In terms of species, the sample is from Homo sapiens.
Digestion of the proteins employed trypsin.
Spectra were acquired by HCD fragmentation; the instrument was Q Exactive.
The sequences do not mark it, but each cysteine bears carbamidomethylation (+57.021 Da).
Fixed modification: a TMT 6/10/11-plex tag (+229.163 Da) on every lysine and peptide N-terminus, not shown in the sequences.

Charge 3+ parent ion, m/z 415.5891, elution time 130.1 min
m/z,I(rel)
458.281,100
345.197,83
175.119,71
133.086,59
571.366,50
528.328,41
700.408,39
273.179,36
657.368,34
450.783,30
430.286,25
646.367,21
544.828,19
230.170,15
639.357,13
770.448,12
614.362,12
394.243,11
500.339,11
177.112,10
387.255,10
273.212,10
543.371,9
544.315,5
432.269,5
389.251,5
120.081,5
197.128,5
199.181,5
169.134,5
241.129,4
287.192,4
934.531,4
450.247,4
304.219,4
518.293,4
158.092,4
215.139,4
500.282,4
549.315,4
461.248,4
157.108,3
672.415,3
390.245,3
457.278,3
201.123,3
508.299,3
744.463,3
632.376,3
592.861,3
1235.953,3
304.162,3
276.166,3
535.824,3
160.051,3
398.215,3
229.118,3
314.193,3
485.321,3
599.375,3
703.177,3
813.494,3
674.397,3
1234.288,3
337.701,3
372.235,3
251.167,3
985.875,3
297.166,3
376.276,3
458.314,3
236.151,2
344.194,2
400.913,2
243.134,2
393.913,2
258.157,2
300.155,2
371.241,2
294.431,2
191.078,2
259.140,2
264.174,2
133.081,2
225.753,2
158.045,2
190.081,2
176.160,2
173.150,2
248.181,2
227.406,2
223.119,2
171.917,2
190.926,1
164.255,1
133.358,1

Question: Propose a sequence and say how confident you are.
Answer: DLLELTRR (0.99)

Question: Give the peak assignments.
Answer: 157.108 = y(1)-H2O | 158.092 = y(1)-NH3 | 175.119 = y(1) | 197.128 = internal LT-H2O | 215.139 = internal LT | 230.170 = whole tag | 243.134 = internal LE | 258.157 = internal TR | 264.174 = y(4)-H2O++ | 273.179 = y(4)++ | 314.193 = y(2)-NH3 | 337.701 = y(5)++ | 345.197 = b(1) | 371.241 = internal LTR | 394.243 = y(6)++ | 430.286 = a(2) | 432.269 = y(3) | 450.783 = y(7)++ | 458.281 = b(2) | 500.282 = internal ELTR | 528.328 = y(4)-NH3 | 535.824 = b(7)++ | 543.371 = a(3) | 571.366 = b(3) | 657.368 = y(5)-NH3 | 672.415 = a(4) | 674.397 = y(5) | 700.408 = b(4) | 770.448 = y(6)-NH3 | 813.494 = b(5)

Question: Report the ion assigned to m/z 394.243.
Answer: The peak at m/z 394.243 belongs to y(6)++, i.e. the last 6 residues (LELTRR), charge 2+.